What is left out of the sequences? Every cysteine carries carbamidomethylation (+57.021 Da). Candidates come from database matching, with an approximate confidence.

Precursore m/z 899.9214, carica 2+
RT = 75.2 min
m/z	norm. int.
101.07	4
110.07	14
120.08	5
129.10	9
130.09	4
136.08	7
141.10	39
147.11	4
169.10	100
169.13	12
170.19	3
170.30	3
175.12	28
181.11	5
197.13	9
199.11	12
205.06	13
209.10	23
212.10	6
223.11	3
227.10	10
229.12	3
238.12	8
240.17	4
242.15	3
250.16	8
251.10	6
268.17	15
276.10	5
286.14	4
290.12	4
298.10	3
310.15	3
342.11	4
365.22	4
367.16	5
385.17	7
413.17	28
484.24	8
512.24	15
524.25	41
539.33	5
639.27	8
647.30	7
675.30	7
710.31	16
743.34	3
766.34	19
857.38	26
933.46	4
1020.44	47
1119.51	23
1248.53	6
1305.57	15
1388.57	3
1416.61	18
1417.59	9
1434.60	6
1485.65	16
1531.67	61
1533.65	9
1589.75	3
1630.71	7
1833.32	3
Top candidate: APVPT(+27.99)GEVYFADSFDR (confidence 90%)
PTMs: formylation on T5
Matched intensity: 73%
Order not shown by the fragments: A1-P2, G6-E7, S13-D15
Peak annotations: 175.12: y1, 524.25: y4, 639.27: y5, 710.31: y6, 857.38: y7, 1020.44: y8, 1119.51: y9, 1305.57: y11, 1434.60: y12, 1531.67: y13, 766.34: y13^2, 169.10: b2, 268.17: b3, 365.22: b4, 1416.61: y12-H2O, 1417.59: y12-NH3, 250.16: b3-H2O, 141.10: a2, 240.17: a3, 169.13: PV-CO internal, 197.13: PV internal, 199.11: PT(+27.99)-CO internal, 227.10: PT(+27.99) internal, 229.12: EV internal, 286.14: GEV internal, 413.17: PT(+27.99)GE internal, 512.24: PT(+27.99)GEV internal, 675.30: PT(+27.99)GEVY internal, 120.08: F immonium, 136.08: Y immonium

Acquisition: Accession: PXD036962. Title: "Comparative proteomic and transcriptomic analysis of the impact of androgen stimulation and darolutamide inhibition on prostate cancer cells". Sample species: Homo sapiens. Sample details: strain: VCaP; material: prostate cancer cell line. The proteins had been digested by trypsin. Instrument and fragmentation method: Q Exactive Plus, HCD.